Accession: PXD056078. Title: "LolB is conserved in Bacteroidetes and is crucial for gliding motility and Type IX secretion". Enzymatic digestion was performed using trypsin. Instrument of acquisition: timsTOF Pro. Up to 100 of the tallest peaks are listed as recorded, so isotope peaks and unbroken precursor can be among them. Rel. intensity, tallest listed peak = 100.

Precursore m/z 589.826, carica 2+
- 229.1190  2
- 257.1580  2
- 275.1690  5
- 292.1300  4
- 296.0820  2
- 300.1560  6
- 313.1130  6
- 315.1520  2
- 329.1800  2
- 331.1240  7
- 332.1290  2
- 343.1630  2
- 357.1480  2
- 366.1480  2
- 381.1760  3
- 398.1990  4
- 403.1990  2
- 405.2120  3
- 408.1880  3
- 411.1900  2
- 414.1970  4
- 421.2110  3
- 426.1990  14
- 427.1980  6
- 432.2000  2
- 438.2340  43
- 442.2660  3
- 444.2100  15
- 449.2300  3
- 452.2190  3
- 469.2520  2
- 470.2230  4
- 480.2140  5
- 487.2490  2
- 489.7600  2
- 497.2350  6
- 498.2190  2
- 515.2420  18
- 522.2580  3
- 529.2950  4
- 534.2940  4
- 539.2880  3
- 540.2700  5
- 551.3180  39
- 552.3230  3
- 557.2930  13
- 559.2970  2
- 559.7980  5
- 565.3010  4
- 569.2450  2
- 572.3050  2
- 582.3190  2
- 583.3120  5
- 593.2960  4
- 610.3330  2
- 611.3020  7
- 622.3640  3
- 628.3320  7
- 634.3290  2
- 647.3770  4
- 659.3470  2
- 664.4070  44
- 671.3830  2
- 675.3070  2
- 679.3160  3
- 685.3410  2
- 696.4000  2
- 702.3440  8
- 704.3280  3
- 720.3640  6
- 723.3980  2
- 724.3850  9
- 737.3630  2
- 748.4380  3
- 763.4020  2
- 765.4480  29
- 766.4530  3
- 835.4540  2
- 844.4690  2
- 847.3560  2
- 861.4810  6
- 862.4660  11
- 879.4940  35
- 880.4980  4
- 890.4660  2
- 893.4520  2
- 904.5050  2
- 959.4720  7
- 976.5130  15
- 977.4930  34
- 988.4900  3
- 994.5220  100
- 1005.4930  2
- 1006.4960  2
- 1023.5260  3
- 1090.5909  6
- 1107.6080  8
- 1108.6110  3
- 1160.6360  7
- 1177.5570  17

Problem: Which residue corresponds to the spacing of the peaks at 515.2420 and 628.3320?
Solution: Delta = 113.0900; match: leucine or isoleucine (L/I) (residue mass 113.0841).

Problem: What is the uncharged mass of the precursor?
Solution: 1177.637 Da, i.e. (m/z − 1.00728) × 2.

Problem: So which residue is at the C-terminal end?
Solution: K, lysine.

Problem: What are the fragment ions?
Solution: {"275.1690": "y2", "438.2340": "y3", "551.3180": "y4", "664.4070": "y5", "765.4480": "y6", "879.4940": "y7", "994.5220": "y8", "1107.6080": "y9", "300.1560": "b3", "414.1970": "b4", "515.2420": "b5", "628.3320": "b6", "421.2110": "y3-NH3", "534.2940": "y4-NH3", "647.3770": "y5-NH3", "748.4380": "y6-NH3", "861.4810": "y7-H2O", "862.4660": "y7-NH3", "976.5130": "y8-H2O", "977.4930": "y8-NH3", "1090.5909": "y9-NH3", "497.2350": "b5-H2O", "498.2190": "b5-NH3", "611.3020": "b6-NH3", "723.3980": "b7-H2O", "724.3850": "b7-NH3", "487.2490": "a5", "229.1190": "int(LD)", "292.1300": "int(YQ)", "313.1130": "int(DNT-H2O)", "329.1800": "int(NTL)", "331.1240": "int(DNT)", "343.1630": "int(LDN)", "405.2120": "int(LYQ)", "442.2660": "int(NTLL)", "444.2100": "int(LDNT)", "332.1290": "int(DNT) isotope", "552.3230": "y4 isotope", "766.4530": "y6 isotope", "880.4980": "y7 isotope", "1108.6110": "y9 isotope"}

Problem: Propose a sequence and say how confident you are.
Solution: ALDNTLLYQK, 0.99

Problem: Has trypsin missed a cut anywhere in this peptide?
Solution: Zero missed sites.

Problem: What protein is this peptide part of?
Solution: Porin (BKM63_10750, A0A1J7CKJ1), residues 526 to 535 (other genes whose proteins hold it: 1).

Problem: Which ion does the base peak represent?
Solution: m/z 994.5220: y8, the last 8 residues (DNTLLYQK), charge 1+.